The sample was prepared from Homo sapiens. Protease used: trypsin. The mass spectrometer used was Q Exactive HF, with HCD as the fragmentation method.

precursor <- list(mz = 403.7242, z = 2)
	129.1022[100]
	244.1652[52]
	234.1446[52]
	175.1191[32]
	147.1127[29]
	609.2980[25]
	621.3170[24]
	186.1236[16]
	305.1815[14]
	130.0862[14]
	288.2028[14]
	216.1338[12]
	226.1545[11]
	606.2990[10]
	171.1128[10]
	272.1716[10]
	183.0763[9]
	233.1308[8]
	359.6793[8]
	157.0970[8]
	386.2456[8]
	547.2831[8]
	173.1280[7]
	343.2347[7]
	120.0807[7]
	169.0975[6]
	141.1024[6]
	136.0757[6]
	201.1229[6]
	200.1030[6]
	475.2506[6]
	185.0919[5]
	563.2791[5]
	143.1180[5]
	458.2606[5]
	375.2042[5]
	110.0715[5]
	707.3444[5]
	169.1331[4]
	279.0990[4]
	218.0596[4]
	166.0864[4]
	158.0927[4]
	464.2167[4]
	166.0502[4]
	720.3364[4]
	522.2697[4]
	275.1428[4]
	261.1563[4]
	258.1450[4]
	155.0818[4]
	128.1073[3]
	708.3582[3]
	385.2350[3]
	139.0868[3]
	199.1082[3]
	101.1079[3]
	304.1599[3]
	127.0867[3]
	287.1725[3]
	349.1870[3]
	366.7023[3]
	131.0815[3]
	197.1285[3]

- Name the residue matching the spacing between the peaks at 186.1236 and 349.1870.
  Gap 163.0634: tyrosine (Y), residue mass 163.0633.

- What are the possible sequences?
  GKYDVPK - very high, 99%

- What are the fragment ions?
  [(101.11, "imm. K"), (129.10, "y1-18"), (130.09, "y1-17"), (136.08, "imm. Y"), (147.11, "y1"), (169.10, "b2-17"), (186.12, "b2"), (226.15, "y2-18"), (244.17, "y2"), (343.23, "y3"), (349.19, "b3"), (366.70, "y6-17(2+)"), (458.26, "y4"), (464.22, "b4"), (563.28, "b5")]

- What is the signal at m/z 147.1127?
  m/z 147.1127 is labelled y1, which refers to the last residue (K), charge 1+.